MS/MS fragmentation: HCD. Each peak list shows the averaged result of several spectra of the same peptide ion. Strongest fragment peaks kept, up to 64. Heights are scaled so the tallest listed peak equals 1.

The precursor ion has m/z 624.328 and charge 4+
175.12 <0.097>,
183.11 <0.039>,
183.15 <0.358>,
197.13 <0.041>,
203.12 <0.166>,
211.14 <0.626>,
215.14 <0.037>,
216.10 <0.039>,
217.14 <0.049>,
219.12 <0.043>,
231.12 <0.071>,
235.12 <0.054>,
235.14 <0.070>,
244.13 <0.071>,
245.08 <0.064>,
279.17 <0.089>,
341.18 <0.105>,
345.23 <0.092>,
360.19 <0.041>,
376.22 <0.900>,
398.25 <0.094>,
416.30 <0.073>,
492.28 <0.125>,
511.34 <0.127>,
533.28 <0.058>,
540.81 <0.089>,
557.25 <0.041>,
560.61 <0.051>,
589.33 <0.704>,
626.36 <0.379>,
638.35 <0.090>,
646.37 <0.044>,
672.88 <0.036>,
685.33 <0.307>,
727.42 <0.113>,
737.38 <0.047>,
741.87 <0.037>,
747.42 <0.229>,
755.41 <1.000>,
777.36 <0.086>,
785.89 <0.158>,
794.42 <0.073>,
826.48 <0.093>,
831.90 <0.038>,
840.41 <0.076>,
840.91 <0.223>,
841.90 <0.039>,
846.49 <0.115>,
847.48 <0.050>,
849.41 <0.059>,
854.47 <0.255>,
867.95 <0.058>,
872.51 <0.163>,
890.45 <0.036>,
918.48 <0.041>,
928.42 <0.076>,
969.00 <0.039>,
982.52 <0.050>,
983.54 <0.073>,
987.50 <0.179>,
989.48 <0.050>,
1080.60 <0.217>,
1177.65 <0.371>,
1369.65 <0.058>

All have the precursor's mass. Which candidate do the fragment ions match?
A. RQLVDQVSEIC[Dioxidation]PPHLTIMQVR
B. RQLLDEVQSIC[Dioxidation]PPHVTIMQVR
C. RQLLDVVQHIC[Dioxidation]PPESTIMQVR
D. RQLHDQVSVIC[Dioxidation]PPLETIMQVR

RQLLDEVQSIC[Dioxidation]PPHVTIMQVR, candidate B. Counting the matched b and y ions gives 6 for A, 16 for B, 8 for C and 6 for D.

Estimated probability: 99%
Annotation:
175.12 → y1
533.28 → y4
646.37 → y5
747.42 → y6
846.49 → y7
492.28 → y8++
1080.60 → y9
540.81 → y9++
1177.65 → y10
589.33 → y10++
737.38 → y19+++
398.25 → b3
511.34 → b4
626.36 → b5
755.41 → b6
854.47 → b7
727.42 → a6
826.48 → a7
197.13 → internal TI-H2O
215.14 → internal TI
216.10 → internal QS
235.12 → internal PH
245.08 → internal DE
847.48 → y7 isotope